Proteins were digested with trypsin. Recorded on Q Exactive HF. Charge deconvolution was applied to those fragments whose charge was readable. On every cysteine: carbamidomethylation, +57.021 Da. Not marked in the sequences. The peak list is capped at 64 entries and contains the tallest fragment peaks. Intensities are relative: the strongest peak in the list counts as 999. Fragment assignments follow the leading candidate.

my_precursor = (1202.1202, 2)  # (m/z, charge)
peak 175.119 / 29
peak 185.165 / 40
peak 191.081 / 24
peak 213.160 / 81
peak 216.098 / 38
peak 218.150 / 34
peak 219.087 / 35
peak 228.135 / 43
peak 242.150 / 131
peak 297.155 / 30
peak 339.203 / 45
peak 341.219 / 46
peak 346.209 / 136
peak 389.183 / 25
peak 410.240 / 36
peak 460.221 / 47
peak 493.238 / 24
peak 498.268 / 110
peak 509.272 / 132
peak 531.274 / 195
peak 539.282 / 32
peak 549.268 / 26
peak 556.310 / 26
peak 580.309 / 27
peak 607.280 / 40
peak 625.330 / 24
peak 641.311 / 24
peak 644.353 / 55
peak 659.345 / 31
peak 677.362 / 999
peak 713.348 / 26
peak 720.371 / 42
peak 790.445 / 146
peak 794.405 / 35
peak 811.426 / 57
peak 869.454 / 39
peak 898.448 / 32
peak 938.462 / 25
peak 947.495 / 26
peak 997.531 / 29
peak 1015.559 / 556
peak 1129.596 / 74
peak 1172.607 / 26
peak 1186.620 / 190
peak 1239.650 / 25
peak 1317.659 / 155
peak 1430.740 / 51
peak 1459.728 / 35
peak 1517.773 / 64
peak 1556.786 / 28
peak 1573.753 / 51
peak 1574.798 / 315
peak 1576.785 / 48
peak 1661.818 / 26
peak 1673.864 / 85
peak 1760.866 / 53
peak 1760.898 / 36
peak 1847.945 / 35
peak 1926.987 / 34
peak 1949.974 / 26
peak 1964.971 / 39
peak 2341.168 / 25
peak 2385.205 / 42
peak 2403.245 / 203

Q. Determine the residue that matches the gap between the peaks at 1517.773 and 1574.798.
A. The interval measures 57.025 and matches glycine (G), residue mass 57.021.

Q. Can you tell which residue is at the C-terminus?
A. The residue is lysine (K).

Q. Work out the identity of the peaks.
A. y2+ 218.150, y4+ 346.209, y5+ 509.272, y6+ 580.309, y7+ 677.362, y8+ 790.445, y10+ 1015.559, y11+ 1129.596, y12+ 1186.620, y13+ 1317.659, y14+ 1430.740, y15+ 1517.773, y16+ 1574.798, y17+ 1673.864, y18+ 1760.898, y19+ 1847.945, b3+ 242.150, b4+ 341.219, b6+ 556.310, y16-H2O+ 1556.786, b6-NH3+ 539.282, b7-H2O+ 625.330, b8-NH3+ 713.348, b9-H2O+ 811.426, precursor+ 2403.245, int(IV-CO) 185.165, int(IV) 213.160, int(NT) 216.098, int(PQL) 339.203, int(GSLM) 389.183, int(QLPA) 410.240, int(PAYGA) 460.221

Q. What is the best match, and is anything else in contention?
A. GAIVNTSSVGSLMGNPQLPAYGAAK
Confidence: 99%

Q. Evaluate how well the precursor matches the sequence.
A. m/z (calc) = 1202.1205; error = -0.2 ppm.